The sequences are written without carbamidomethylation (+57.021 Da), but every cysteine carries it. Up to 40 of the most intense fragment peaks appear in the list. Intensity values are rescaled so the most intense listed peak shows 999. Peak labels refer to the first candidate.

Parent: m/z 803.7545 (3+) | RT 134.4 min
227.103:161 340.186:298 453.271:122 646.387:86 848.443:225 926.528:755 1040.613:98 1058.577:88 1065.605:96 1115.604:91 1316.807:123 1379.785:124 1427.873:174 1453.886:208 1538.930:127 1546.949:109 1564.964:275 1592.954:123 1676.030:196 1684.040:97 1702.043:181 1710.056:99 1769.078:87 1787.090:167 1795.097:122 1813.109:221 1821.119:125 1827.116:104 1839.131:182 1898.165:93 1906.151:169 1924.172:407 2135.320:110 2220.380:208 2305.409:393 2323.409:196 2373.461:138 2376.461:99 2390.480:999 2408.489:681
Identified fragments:
646.387: y6
848.443: y8 +SD
1058.577: y10 +PI
1115.604: y11 +G
Best match: [+43.0058]-LAMLQEHVESLGPISDLASTVR
Match confidence: outside chance
Precursor neutral mass: 2408.242 Da

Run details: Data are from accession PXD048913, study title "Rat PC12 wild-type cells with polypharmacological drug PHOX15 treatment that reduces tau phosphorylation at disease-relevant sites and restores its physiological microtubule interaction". Derived from Rattus norvegicus. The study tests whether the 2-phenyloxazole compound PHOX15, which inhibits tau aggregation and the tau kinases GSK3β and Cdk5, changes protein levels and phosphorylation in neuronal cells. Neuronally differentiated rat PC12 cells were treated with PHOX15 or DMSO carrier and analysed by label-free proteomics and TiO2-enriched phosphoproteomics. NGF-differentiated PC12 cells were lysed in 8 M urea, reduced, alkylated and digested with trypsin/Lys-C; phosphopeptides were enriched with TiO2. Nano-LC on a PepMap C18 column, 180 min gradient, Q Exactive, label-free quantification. For digestion, trypsin was used. Instrument | Q Exactive.